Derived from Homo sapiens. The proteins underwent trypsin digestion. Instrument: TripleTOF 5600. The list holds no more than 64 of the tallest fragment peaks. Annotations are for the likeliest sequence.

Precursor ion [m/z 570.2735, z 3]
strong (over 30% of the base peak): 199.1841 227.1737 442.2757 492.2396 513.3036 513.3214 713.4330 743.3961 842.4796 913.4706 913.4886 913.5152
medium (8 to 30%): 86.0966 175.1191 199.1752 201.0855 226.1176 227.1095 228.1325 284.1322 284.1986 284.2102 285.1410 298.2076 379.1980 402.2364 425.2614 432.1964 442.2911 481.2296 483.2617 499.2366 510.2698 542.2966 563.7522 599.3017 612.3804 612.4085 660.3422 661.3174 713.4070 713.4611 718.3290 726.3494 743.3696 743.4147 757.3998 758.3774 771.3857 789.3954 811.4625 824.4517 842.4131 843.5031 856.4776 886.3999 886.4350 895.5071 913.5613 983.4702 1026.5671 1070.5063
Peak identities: y1+ (175.1191); y3+ (432.1964); y5+ (661.3174); y6+ (718.3290); y8+ (886.4350); y9+ (983.4702); y9++ (492.2396); y10+ (1070.5063); b2+ (228.1325); b6+ (726.3494)
Putative peptide: VQPQWSPPAGTQPC[Carbamidomethyl]R (confidence 90%)
Modifications: carbamidomethylation on C14
Chemical formula: C74H113N23O22S
Theoretical neutral mass: 1707.8151 Da
Error: -9.6 ppm
Matched intensity: 14%
Taxon: Homo sapiens
Neutral mass: 1707.799 Da